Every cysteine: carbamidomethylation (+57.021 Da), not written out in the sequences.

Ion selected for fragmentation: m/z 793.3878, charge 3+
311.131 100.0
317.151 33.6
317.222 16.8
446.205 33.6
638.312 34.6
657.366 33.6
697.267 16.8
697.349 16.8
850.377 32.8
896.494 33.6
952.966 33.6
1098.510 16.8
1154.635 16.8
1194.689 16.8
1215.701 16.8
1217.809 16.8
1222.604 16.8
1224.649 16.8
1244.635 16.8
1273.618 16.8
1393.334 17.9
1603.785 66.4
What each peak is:
| m/z | ion |
|---|---|
| 311.131 | b(3)+ |
| 1603.785 | y(13)+ |
| 638.312 | y(4)+ |
| 952.966 | y(16)++ |
| 850.377 | y(6)+ |
| 697.349 | y(11)++ |
| 1098.510 | y(18)++ |
| 1222.604 | y(9)+ |
First choice: [Gln->pyro-Glu]-QAQYLGMPINGPFKPDHYRY 0.90
Modified residues: cyclisation to pyroglutamate on the N-terminus
Formula: C111H156N28O29S
Calculated monoisotopic mass: 2377.1314 Da
Matched intensity: 51%
Cleavages seen: 8 of 19
Measured neutral mass: 2377.142 Da
Order taken from the database: Q1-A2, L5-M7, P8-I9, N10-G11, P12-K14, P15-D16, H17-Y20

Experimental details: Enzymatic digestion was performed using trypsin.